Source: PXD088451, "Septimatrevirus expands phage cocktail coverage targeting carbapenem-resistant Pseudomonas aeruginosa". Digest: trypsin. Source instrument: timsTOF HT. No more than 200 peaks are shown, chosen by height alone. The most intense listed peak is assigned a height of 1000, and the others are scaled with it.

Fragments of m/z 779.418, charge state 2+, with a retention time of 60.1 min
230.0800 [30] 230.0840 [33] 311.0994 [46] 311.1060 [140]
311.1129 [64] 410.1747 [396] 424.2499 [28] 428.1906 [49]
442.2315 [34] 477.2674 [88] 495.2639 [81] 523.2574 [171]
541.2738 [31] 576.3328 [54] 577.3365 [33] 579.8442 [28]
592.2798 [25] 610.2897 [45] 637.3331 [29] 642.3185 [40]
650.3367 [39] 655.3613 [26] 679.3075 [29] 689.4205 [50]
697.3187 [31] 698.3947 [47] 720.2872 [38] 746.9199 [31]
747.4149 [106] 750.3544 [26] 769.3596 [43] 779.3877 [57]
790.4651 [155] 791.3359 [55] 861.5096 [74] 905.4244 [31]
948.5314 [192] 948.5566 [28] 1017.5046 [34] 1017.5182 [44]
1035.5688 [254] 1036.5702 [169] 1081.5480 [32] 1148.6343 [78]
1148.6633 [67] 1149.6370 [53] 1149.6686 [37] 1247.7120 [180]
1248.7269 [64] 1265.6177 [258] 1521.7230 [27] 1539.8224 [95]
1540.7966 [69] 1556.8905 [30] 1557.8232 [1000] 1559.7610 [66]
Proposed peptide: YM[Oxidation]VISSATIVTASAK (99%)
Molecular formula: C68H116N16O23S | Bonds covered: 9 of 14 | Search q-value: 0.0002 | Precursor neutral mass: 1556.821 Da
Ion assignments: 311.1060: b2+, 410.1747: b3+, 477.2674: y5+, 495.2639: a4+, 523.2574: b4+, 576.3328: y6+, 577.3365: y6+ isotope, 592.2798: b5-H2O+, 610.2897: b5+, 679.3075: b6-H2O+, 689.4205: y7+, 697.3187: b6+, 747.4149: parent-CH4SO++, 750.3544: b7-H2O+, 790.4651: y8+, 861.5096: y9+, 948.5314: y10+, 1035.5688: y11+, 1036.5702: y11+ isotope, 1081.5480: b10+, 1148.6633: y12+, 1149.6686: y12+ isotope, 1247.7120: y13+, 1557.8232: parent+